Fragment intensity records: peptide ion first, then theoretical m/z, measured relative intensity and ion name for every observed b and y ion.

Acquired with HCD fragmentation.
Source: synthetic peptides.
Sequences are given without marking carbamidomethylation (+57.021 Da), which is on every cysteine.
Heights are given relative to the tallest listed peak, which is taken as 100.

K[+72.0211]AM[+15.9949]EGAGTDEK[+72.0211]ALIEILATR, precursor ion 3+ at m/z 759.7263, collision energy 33
175.119 18 y1+
272.160 9 b2+
276.167 11 y2+
347.204 39 y3+
419.196 13 b3+
460.288 31 y4+
548.238 11 b4+
573.372 44 y5+
600.372 1 y10++
605.260 5 b5+
639.780 19 b11++
675.298 14 b12++
676.297 20 b6+
702.414 100 y6+
731.840 3 b13++
733.319 6 b7+
815.499 96 y7+
834.366 8 b8+
928.583 69 y8+
949.393 16 b9+
999.620 70 y9+
1078.436 29 b10+
1199.736 13 y10+
1278.552 7 b11+
1328.778 2 y11+
1349.589 13 b12+
1443.805 1 y12+
1462.673 5 b13+

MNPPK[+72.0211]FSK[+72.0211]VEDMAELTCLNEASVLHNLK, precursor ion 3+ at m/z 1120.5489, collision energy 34
147.113 15 y1+
246.091 73 b2+
260.197 8 y2+
343.143 5 b3+
374.240 42 y3+
440.196 4 b4+
511.299 85 y4+
562.807 5 y10++
587.302 45 b9++
619.349 5 y11++
624.383 71 y5+
640.312 9 b5+
709.337 6 b11++
723.451 21 y6+
787.381 11 b6+
810.483 56 y7+
874.413 5 b7+
881.520 63 y8+
1010.563 42 y9+
1074.529 9 b8+
1124.606 100 y10+
1173.597 75 b9+
1237.690 49 y11+
1302.640 2 b10+
1417.667 8 b11+
1509.252 6 y25++

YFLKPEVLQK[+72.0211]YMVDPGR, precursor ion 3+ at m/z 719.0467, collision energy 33
175.119 22 y1+
232.140 4 y2+
311.139 15 b2+
325.189 5 b5++
329.193 100 y3+
424.223 5 b3+
444.220 9 y4+
543.289 16 y5+
659.874 11 b10++
674.329 26 y6+
741.406 11 b11++
837.392 33 y7+
877.482 10 b7+
990.566 5 b8+
1037.508 14 y8+
1118.625 12 b9+
1165.567 5 y9+

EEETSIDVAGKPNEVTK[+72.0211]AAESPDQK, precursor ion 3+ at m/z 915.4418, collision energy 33
147.113 15 y1+
259.092 59 b2+
275.171 48 y2+
388.135 36 b3+
390.198 7 y3+
487.251 100 y4+
489.183 7 b4+
574.283 92 y5+
576.215 8 b5+
703.326 28 y6+
774.363 93 y7+
793.389 22 y14++
804.326 6 b7+
845.400 89 y8+
857.436 9 y15++
885.947 25 y16++
921.466 43 y17++
971.000 23 y18++
1028.513 43 y19++
1045.516 33 y9+
1085.055 15 y20++
1128.571 26 y21++
1146.564 59 y10+
1179.095 9 y22++
1245.632 19 y11+
1488.718 5 y13+
1585.770 88 y14+
1770.887 5 y16+

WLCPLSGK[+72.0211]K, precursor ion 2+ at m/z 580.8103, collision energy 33
147.113 13 y1+
300.171 29 b2+
347.229 5 y2+
351.213 7 y6++
404.250 14 y3+
491.282 27 y4+
604.366 13 y5+
701.419 100 y6+

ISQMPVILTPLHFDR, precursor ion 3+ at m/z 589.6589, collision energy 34
175.119 49 y1+
201.123 13 b2+
287.640 7 y4++
329.182 26 b3+
344.182 4 y5++
392.709 21 y6++
437.214 13 y3+
443.233 13 y7++
460.222 4 b4+
556.317 11 y9++
574.273 22 y4+
605.851 4 y10++
654.377 15 y11++
687.357 7 y5+
784.410 100 y6+
885.458 77 y7+
998.542 84 y8+
1111.626 65 y9+
1210.694 17 y10+
1307.747 36 y11+

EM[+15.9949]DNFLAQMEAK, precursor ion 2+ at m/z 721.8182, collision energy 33
147.113 50 y1+
218.150 71 y2+
277.085 13 b2+
347.193 19 y3+
392.112 3 b3+
478.233 36 y4+
606.292 28 y5+
653.224 4 b5+
677.329 100 y6+
790.413 62 y7+
937.481 26 y8+
1051.524 12 y9+
1166.551 31 y10+

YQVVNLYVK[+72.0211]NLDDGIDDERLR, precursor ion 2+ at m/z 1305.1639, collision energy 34
175.119 57 y1+
288.203 22 y2+
292.129 29 b2+
391.198 21 b3+
444.304 33 y3+
573.347 100 y4+
647.346 12 b10++
688.374 60 y5+
973.506 97 y8+
1003.513 17 y16++
1088.533 42 y9+

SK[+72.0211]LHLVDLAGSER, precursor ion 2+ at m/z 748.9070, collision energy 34
175.119 39 y1+
288.155 55 b2+
304.162 3 y2+
391.194 6 y3+
401.239 22 b3+
448.215 12 y4+
519.252 14 y5+
538.298 42 b4+
548.791 47 y10++
605.333 9 y11++
632.336 46 y6+
651.382 21 b5+
705.391 5 y12++
747.363 42 y7+
750.451 11 b6+
846.432 94 y8+
865.478 13 b7+
959.516 100 y9+
978.562 3 b8+
1049.599 3 b9+
1096.575 65 y10+
1209.659 27 y11+